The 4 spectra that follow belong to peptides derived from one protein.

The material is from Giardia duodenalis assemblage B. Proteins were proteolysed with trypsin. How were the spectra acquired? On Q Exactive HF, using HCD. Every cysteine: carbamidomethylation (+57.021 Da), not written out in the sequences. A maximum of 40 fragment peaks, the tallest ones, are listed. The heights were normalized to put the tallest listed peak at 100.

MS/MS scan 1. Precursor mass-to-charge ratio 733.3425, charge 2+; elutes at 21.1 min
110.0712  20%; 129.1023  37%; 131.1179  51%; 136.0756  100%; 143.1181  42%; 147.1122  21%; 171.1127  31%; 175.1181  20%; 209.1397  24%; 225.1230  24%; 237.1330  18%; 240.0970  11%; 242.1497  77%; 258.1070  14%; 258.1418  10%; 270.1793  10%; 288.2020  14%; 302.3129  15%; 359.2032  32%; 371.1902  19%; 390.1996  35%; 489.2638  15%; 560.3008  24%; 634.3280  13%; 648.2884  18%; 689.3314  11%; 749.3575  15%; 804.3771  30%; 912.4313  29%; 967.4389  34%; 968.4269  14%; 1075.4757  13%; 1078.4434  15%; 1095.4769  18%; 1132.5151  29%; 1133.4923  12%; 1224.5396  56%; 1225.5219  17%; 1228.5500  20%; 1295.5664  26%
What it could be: {"LQEQYDEAVNEK": 0.99}
Ions assigned: 136.0756 imm. Y, 242.1497 b2+, 1224.5396 y10+, 143.1181 AV-CO internal, 129.1023 y1-H2O+, 390.1996 y3+, 967.4389 y8+, 171.1127 AV internal, 804.3771 y7+, 225.1230 b2-NH3+, 560.3008 y5+, 147.1122 y1+, 371.1902 b3+, 1095.4769 y9+, 489.2638 y4+, 258.1070 QE internal, 240.0970 QE-H2O internal, 258.1418 y2-H2O+

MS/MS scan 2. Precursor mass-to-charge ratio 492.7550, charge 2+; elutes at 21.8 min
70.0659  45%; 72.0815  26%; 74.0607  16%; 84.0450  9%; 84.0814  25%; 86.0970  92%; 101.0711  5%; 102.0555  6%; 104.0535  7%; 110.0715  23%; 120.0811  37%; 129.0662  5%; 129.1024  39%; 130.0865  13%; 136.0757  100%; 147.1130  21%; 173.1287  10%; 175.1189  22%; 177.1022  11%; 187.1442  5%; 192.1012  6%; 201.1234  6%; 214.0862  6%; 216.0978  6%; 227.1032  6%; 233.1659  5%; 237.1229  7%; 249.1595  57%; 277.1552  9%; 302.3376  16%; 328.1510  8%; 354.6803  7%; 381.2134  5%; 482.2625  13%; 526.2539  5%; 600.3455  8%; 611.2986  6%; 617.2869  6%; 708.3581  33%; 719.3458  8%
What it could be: {"YLPETYAK": 0.99}
Ions assigned: 136.0757 imm. Y, 86.0970 imm. L/I, 249.1595 a2+, 70.0659 imm. P, 129.1024 y1-H2O+, 708.3581 y6+, 84.0814 imm. K-NH3, 147.1130 y1+, 74.0607 imm. T, 130.0865 y1-NH3+, 482.2625 y4+, 84.0450 imm. E-H2O, 277.1552 b2+, 328.1510 PET internal, 354.6803 y6++, 201.1234 y2-NH3+, 102.0555 imm. E, 611.2986 y5+, 227.1032 PE internal, 381.2134 y3+

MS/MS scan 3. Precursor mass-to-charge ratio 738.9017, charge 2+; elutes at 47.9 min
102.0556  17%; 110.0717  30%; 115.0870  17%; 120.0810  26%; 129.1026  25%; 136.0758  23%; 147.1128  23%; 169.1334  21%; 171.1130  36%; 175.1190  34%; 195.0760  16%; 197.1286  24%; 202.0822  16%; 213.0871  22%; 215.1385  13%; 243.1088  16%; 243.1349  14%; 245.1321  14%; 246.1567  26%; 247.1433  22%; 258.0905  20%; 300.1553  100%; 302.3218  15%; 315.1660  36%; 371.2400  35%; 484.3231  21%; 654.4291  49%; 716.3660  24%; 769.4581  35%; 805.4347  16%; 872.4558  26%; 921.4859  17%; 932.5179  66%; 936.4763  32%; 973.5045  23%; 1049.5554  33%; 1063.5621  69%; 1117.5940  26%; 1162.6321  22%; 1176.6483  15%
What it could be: {"NSLLLMNQAGFLR": 0.90}
Ions assigned: 315.1660 b3+, 175.1190 y1+, 1049.5554 y9+, 936.4763 y8+, 120.0810 imm. F, 1162.6321 y10+, 202.0822 b2+, 805.4347 y7+
Likely interfering peptide: LGEIMYDGILPVR/2 at m/z 738.40, with 171.1130 b2+, 300.1553 b3+, 371.2400 y3+, 484.3231 y4+, 654.4291 y6+, 769.4581 y7+, 932.5179 y8+, 1063.5621 y9+, 1176.6483 y10+

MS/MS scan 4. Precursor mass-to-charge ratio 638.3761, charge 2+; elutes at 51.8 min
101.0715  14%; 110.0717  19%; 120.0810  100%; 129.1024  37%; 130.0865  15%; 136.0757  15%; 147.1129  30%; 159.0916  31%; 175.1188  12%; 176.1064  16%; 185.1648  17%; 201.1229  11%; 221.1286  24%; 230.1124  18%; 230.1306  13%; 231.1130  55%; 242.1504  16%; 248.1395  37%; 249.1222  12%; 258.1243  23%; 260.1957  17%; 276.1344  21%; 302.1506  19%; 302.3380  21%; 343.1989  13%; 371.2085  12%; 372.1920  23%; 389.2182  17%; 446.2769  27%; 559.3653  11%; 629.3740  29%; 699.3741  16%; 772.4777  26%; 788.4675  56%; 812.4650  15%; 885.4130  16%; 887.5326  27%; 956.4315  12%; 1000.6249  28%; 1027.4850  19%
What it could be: {"QFLVTQIWLK": 0.99}
Ions assigned: 120.0810 imm. F, 788.4675 y6+, 248.1395 a2+, 129.1024 y1-H2O+, 159.0916 imm. W, 147.1129 y1+, 629.3740 p-H2O++, 1000.6249 y8+, 887.5326 y7+, 446.2769 y3+, 372.1920 b3-NH3+, 258.1243 b2-H2O+, 276.1344 b2+, 230.1124 TQ internal, 260.1957 y2+, 389.2182 b3+, 242.1504 QI internal, 130.0865 y1-NH3+, 812.4650 b7-H2O+, 101.0715 a1+, 343.1989 TQI internal, 371.2085 b3-H2O+, 559.3653 y4+, 201.1229 VT internal

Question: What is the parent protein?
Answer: Dynein heavy chain/ gamma chain/ flagellar outer arm (QR46_1242, A0A132NXF1).